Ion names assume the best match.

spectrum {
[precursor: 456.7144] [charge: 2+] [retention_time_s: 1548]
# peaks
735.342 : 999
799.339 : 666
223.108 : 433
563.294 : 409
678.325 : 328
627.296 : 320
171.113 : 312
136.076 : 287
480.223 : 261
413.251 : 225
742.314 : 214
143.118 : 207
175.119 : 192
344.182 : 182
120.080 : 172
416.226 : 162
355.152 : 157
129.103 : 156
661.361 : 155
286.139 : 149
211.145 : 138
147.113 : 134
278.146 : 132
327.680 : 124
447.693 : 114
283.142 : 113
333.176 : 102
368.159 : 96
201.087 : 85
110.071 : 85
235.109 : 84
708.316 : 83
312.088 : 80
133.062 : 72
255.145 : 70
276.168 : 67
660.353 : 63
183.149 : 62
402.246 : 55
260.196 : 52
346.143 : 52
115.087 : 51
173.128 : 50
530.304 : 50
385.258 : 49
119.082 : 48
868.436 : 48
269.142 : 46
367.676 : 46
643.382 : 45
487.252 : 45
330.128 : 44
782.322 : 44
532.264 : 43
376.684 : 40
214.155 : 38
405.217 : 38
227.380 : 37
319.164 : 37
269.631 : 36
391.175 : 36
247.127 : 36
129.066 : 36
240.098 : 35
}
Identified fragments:
175.119: y1
276.168: y2
480.223: y4
627.296: y5
742.314: y6
799.339: y7
171.113: b2
286.139: b3
416.226: y4-CH4SO
563.294: y5-CH4SO
735.342: y7-CH4SO
143.118: a2
120.080: Imm-F
Possible identities:
- IGDFGM[Oxidation]TR (prob. 99%)
Mods: oxidation on M6; Elemental formula: C38H61N11O13S; Calculated mass: 911.4171 Da; Matched intensity: 47%; Cleavages seen: 6 of 7; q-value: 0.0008; Residues whose order the peaks leave open: G5-M6

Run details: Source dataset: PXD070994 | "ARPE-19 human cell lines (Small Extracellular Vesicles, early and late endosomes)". The biological material was derived from Homo sapiens. The study asks how LAMP2A, whose levels decline with aging, affects endosomal maturation, the protein content of endosomes and the exosome pathway in retinal pigment epithelial cells. Wild-type and knockout ARPE-19 cells were compared by label-free proteomics of small extracellular vesicles, early endosomes and late endosomes. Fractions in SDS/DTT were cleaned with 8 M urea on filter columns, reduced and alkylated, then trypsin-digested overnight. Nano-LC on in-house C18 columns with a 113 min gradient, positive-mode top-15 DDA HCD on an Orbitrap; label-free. Sample conditions: strain: ARPE-19; material: small extracellular vesicles. Protease used: trypsin. The spectra were recorded on Q Exactive HF.